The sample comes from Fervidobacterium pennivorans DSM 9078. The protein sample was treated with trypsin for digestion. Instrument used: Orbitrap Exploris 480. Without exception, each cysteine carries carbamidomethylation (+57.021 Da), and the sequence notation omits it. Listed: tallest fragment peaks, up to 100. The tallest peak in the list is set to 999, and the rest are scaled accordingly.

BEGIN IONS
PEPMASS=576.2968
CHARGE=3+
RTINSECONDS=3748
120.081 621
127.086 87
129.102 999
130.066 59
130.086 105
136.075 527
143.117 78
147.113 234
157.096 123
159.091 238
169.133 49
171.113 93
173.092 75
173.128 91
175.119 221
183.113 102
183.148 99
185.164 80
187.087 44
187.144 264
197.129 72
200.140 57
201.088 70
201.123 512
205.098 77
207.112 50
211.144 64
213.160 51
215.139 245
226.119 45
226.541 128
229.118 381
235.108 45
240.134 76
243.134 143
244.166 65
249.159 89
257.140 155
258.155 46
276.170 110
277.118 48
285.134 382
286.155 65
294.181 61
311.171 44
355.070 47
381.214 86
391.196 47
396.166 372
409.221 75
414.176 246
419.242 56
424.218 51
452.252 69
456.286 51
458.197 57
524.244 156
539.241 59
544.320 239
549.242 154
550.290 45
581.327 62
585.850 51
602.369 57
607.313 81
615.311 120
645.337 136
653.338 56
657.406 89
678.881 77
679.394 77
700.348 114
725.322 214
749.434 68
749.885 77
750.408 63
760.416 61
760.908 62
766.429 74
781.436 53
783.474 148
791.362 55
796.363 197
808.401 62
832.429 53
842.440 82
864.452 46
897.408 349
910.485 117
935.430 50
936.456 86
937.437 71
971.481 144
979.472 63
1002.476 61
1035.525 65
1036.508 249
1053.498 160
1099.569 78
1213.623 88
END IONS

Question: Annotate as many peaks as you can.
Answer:
120.081  Imm-F
129.102  y1-H2O
130.086  y1-NH3
136.075  Imm-Y
147.113  y1
159.091  Imm-W
201.123  a2
229.118  b2
276.170  y2-H2O
294.181  y2
381.214  y3
391.196  int(NIY)
452.252  y4
550.290  y9(2+)
607.313  y10(2+)
615.311  y5
700.348  y11(2+)
749.885  y12(2+)
842.440  y7
971.481  y8
1099.569  y9
1213.623  y10

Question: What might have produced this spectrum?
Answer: VEVWNKENIYASFK
Confidence: 99%
Alternative assignments: none found

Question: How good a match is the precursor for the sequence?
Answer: Calculated m/z: 576.2982; error: -2.3 ppm.

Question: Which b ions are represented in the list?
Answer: b2.

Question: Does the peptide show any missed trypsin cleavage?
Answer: The sequence shows 1: after K6.

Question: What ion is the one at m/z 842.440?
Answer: At m/z 842.440 the ion is y7, which denotes the last 7 residues (NIYASFK), charge 1+.